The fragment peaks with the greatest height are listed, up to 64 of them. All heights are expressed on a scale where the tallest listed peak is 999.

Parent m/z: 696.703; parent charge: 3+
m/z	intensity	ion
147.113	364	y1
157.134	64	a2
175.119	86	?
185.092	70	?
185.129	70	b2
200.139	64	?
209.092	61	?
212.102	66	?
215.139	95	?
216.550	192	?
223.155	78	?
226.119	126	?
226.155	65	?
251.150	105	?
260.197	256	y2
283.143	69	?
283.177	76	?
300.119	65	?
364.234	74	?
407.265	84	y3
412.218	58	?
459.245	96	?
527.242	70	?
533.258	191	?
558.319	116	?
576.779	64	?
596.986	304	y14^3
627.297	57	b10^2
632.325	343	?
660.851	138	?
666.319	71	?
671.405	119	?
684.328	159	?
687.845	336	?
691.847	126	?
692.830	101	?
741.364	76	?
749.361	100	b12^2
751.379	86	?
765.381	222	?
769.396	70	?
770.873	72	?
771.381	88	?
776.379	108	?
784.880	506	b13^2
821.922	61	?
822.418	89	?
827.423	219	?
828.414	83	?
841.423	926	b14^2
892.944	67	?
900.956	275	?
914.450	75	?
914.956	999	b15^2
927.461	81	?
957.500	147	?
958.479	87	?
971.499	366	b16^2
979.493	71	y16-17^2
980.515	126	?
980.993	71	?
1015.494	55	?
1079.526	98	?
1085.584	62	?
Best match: LADYRYGREEMLALFLK 99%
Chemical formula: C96H150N24O26S | Bonds covered: 8 of 16 | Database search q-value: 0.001 | Protein match: GRB10-interacting GYF protein 2 (Gigyf2, Q6Y7W8) | Protein positions: 38-54 | Observed mass: 2087.087 Da | Order not shown by the fragments: L1-A2, Y4-E10, M11-L12

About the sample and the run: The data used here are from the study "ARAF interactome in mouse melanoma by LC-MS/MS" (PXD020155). Organism: Mus musculus. Experimental condition: strain: NRAS-mutated mouse melanoma cells; material: cultured melanoma cells; medium: HAM F-12 with 10% fetal bovine serum; extract: anti-ARAF immunoprecipitation, on-bead tryptic digest. Enzyme used for proteolysis: trypsin. Instrument: Q Exactive HF-X, HCD.